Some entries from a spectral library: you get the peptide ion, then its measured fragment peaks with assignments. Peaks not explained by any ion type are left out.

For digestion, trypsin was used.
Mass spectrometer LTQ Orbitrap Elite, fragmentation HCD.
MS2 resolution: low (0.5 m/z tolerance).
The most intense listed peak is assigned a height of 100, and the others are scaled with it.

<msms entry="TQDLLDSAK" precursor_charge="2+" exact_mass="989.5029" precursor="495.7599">
<mz>129.09 147.09 202.11 212.16 218.16 230.11 305.19 328.19 345.13 420.23 436.41 445.32 533.31 534.27 646.42 647.42 761.46 762.45 872.52 873.56 889.52</mz>
<intensity>5 6 6 8 4 60 19 4 13 18 18 5 24 5 19 6 100 35 17 6 6</intensity>
<annotation>"y1-H2O" "y1" "a2" "b2-H2O" "y2" "b2" "y3" "b3-NH3" "b3" "y4" "y8-H2O^2" "y8^2" "y5" "y5+i" "y6" "y6+i" "y7" "y7+i" "y8-NH3" "y8-NH3+i" "y8"</annotation>
</msms>
Estimated confidence: 0.99

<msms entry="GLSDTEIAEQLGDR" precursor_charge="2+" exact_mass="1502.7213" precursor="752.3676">
<mz>143.14 171.08 175.08 258.10 290.12 329.18 347.18 373.07 456.18 460.25 474.15 585.22 588.38 589.34 603.41 717.43 718.42 743.45 788.41 789.46 901.51 902.52 1030.61 1031.53 1131.63 1132.53 1246.73 1247.60 1333.72 1334.65</mz>
<intensity>34 28 14 7 6 6 26 11 9 14 11 13 22 7 13 31 10 10 100 30 54 23 33 15 21 11 11 8 20 12</intensity>
<annotation>"a2" "b2" "y1" "b3" "y2" "y3-H2O" "y3" "b4" "b5-H2O" "y4" "b5" "b6-H2O" "y5" "y5+i" "b6" "y6" "y6+i" "precursor-H2O^2" "y7" "y7+i" "y8" "y8+i" "y9" "y9+i" "y10" "y10+i" "y11" "y11+i" "y12" "y12+i"</annotation>
</msms>
Estimated confidence: 0.99

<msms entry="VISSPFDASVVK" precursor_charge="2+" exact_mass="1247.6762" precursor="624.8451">
<mz>120.06 147.06 185.16 213.15 229.14 246.18 282.19 369.21 431.62 432.26 503.45 862.51 863.45 949.55 950.57 1036.55 1037.52</mz>
<intensity>12 7 100 42 8 9 7 13 21 11 8 51 15 17 8 99 47</intensity>
<annotation>"immonium F" "y1" "a2" "b2" "y2-NH3" "y2" "b3-H2O" "b4-H2O" "y8^2" "y4" "y5" "y8" "y8+i" "y9" "y9+i" "y10" "y10+i"</annotation>
</msms>
Estimated confidence: 0.99

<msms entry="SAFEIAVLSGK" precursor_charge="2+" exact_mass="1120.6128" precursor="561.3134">
<mz>120.08 129.19 131.08 147.11 159.08 204.15 291.19 306.15 404.25 435.21 473.40 482.32 503.45 574.39 575.39 687.51 688.53 816.52 817.51 963.60 964.62</mz>
<intensity>100 19 43 15 26 13 29 19 27 23 8 10 26 76 16 89 25 54 19 36 20</intensity>
<annotation>"immonium F" "y1-H2O" "a2" "y1" "b2" "y2" "y3" "b3" "y4" "b4" "y9-H2O^2" "y9^2" "y5" "y6" "y6+i" "y7" "y7+i" "y8" "y8+i" "y9" "y9+i"</annotation>
</msms>
Estimated confidence: 0.99